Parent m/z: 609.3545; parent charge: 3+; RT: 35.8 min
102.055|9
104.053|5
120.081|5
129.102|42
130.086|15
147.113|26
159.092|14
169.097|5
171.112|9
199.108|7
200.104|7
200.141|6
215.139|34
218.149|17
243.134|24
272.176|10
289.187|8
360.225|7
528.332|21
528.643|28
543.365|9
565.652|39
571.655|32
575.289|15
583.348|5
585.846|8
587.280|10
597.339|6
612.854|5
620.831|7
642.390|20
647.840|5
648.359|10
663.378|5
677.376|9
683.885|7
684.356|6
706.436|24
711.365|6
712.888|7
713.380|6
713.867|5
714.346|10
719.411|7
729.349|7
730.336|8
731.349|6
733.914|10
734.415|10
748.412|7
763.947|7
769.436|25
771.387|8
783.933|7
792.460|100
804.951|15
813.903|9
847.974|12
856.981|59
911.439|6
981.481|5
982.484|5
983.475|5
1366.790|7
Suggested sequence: IEGDKLDLAREILAAAK
Match probability: 99%
Modified residues: none | Molecular formula: C80H140N22O26 | Intensity explained: 66% | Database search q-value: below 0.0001 | Protein match: Phosphoglycerate kinase (pgk, B2UKW8) | Position in protein: 239-255 | Protein's organism: Akkermansia muciniphila | Measured neutral mass: 1825.042 Da | Order taken from the database: L8-E11
Fragment ions:
102.055,imm(E)
129.102,y1-H2O
130.086,y1-NH3
147.113,y1
200.141,y2-H2O
215.139,a2
218.149,y2
243.134,b2
289.187,y3
360.225,y4
528.332,y10²⁺
528.643,y15³⁺
571.655,y16³⁺
585.846,y11²⁺
620.831,b11²⁺
642.390,y12²⁺
677.376,b12²⁺
706.436,y13²⁺
733.914,b13²⁺
734.415,b13²⁺ iso1
763.947,y14²⁺
769.436,b14²⁺
771.387,b7
792.460,y15²⁺
804.951,b15²⁺
847.974,y16-H2O²⁺
856.981,y16²⁺

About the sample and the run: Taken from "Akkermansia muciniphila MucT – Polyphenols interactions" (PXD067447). Derived from Akkermansia muciniphila ATCC BAA-835. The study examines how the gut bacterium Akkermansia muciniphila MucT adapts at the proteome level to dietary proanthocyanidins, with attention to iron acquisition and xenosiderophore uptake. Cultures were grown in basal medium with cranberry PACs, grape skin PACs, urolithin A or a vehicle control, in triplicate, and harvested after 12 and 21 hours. Protease: trypsin. Measured on Orbitrap Exploris 480 (HCD).